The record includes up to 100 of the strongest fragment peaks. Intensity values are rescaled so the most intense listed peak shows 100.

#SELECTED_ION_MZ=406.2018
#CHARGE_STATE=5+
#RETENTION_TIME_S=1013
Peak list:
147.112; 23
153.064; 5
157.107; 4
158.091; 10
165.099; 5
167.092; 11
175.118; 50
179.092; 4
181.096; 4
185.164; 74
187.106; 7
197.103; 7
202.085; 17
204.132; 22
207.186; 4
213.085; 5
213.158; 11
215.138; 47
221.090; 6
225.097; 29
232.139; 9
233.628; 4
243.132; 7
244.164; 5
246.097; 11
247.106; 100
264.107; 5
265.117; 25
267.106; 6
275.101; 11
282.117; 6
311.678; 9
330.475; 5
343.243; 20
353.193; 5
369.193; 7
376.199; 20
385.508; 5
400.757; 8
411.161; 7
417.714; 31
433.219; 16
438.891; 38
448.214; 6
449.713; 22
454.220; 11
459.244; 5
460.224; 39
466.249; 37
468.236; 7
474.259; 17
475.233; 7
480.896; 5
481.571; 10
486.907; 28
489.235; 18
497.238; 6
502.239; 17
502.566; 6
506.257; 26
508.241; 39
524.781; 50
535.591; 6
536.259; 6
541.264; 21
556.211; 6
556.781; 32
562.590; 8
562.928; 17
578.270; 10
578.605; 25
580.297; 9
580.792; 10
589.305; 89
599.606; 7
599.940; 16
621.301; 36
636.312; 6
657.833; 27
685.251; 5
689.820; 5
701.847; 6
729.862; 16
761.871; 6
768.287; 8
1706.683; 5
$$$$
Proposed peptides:
#1 VLEYGSHETLM(+15.99)ERPHGR, 99%
Chemical formula: C86H135N27O28S
Matched intensity: 46%
Bond coverage: 15 of 16
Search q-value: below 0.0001
From protein: ABC transporter (PHATRDRAFT_21548, B7G341)
Species: Phaeodactylum tricornutum
Order not fixed by the main ion series: V1-L2
Peak labels: 157.107 = y1-H2O, 158.091 = y1-NH3, 175.118 = y1, 185.164 = a2, 213.158 = b2, 232.139 = y2, 233.628 = y4++, 264.107 = internal-GSH-H2O, 282.117 = internal-GSH, 311.678 = y5++, 369.193 = y3, 376.199 = y6++, 411.161 = internal-GSHE, 417.714 = y7-CH4SO++, 449.713 = y7++, 460.224 = y11+++, 466.249 = y4, 474.259 = y8-CH4SO++, 489.235 = y12+++, 506.257 = y8++, 508.241 = y13+++, 524.781 = y9-CH4SO++, 556.781 = y9++, 562.590 = y14+++, 589.305 = y10-CH4SO++, 621.301 = y10++

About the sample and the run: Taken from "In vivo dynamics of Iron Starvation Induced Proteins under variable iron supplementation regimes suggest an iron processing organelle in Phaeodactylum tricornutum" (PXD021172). The origin of the sample is Phaeodactylum tricornutum. Recorded for this sample: material: cells. The enzyme used for digestion was trypsin. Instrument | Q Exactive Plus.